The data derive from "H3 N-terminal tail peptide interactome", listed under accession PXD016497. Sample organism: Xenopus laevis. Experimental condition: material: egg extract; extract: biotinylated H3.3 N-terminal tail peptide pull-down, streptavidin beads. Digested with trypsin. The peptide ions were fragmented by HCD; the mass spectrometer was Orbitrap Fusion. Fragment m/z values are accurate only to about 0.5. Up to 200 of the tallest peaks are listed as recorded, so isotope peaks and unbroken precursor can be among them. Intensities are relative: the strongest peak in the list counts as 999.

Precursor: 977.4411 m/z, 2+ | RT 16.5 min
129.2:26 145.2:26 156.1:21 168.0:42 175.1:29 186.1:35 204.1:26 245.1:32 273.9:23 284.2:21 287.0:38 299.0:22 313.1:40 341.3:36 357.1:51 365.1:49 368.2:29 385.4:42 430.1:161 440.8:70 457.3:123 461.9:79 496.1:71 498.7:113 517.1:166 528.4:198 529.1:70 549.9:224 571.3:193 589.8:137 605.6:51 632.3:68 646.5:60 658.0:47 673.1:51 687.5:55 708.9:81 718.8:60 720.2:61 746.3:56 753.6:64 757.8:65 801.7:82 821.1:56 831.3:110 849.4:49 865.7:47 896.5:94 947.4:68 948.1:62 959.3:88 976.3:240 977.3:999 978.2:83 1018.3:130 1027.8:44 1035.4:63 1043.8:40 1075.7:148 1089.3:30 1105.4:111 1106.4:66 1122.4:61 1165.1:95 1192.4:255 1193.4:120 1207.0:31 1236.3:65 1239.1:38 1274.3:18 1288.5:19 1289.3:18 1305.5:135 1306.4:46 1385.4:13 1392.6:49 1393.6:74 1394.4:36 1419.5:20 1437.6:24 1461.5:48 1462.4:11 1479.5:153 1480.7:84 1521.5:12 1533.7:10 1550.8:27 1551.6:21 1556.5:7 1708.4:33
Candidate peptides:
* GSTGTASSLSSANSNDSPASR	99%
Precursor mass error: +0.3 ppm | Explained intensity: 27% | Bond coverage: 12 of 20 | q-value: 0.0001
What each peak is:
- y1, 175.1
- y2-NH3, 245.1
- y4, 430.1
- y5, 517.1
- y6, 632.3
- y7, 746.3
- b10-H2O, 831.3
- b10, 849.4
- y9, 947.4
- y10, 1018.3
- y11, 1105.4
- y11 isotope, 1106.4
- y12, 1192.4
- y12 isotope, 1193.4
- y13-NH3, 1288.5
- y13-NH3 isotope, 1289.3
- y13, 1305.5
- y13 isotope, 1306.4
- y14, 1392.6
- b16-H2O, 1419.5
- b16, 1437.6
- y15, 1479.5
- y16-NH3, 1533.7